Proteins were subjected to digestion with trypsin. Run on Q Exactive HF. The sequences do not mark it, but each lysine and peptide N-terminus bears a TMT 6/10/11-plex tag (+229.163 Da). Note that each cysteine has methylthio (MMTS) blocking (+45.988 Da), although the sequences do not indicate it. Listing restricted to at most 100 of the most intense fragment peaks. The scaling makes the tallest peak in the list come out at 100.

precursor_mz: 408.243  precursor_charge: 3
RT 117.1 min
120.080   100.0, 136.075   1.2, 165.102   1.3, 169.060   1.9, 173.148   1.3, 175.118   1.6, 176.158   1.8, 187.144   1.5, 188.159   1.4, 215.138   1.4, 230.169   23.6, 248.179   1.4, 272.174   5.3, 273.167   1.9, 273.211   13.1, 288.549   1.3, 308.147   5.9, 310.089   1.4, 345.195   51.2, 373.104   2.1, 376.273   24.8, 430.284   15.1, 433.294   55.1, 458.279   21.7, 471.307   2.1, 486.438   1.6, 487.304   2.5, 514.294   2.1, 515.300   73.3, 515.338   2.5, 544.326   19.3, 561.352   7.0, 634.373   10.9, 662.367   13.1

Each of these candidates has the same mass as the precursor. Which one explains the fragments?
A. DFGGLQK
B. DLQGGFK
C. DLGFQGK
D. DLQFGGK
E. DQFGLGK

Option C. Matched ions (b and y): 2 for A, 3 for B, 7 for C, 4 for D and 3 for E.

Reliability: 0.99
Fragment annotation: 376.273 [y1]; 433.294 [y2]; 561.352 [y3]; 345.195 [b1]; 458.279 [b2]; 515.300 [b3]; 662.367 [b4]; 544.326 [y3-17]; 430.284 [a2]; 487.304 [a3]; 634.373 [a4]; 120.080 [imm F]; 230.169 [tag ion]